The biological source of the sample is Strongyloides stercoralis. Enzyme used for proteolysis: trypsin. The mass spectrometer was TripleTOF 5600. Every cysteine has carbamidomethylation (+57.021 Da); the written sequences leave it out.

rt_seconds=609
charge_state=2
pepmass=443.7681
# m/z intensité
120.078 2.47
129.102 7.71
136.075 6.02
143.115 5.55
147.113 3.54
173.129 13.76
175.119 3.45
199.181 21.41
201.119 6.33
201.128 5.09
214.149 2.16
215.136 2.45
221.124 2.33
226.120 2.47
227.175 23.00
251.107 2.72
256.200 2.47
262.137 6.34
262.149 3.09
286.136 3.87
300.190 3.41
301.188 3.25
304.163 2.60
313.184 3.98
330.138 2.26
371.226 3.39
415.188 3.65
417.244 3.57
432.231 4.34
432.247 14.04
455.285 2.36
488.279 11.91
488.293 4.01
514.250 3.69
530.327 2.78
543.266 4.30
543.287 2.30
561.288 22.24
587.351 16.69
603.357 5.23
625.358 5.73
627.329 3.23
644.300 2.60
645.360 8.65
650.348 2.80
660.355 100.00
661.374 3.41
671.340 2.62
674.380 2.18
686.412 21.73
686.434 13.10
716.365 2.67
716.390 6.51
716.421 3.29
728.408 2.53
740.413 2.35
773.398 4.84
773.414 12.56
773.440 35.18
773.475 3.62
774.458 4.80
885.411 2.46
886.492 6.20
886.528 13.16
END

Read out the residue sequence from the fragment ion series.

The precursor appears at m/z 443.7681 with charge 2+; its neutral mass is 885.522 Da.

With water plus a proton (19.018) as the starting point, the y ladder from the C-terminus reads:
y1 147.113: +128.095 = K
y2 262.137: +115.024 = D
y4 432.247: +170.110 = possibly A + V, or G + L/I
y5 561.288: +129.041 = E
y6 660.355: +99.067 = V
y7 773.440: +113.085 = L/I
The gap from the last y ion to the whole peptide (MH+) is 113.09, which corresponds to L/I

b series read N-terminus first; origin at a proton (1.007):
b2 227.175: +226.168 = maybe L/I + L/I
b4 455.285: +228.110 = possibly D + L/I, or E + V, or M + P
b? 740.413: +285.128 = possibly E + R, or V + W
Remainder from the last b ion to MH+ minus water: 128.11 = K

Partial sequence: LLVE(170.110 Da)DK. Leu and Ile weigh the same, so both are written L.

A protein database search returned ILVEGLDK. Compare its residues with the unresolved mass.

- GL: calculated 170.106, observed 170.110
Calculated mass 885.517 Da; observed 885.522 Da.

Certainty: 99%
What each peak is:
660.355  y6
773.440  y7
227.175  b2
561.288  y5
199.181  a2
432.247  y4
886.528  p
129.102  y1-H2O
262.137  y2
147.113  y1
455.285  b4
740.413  b7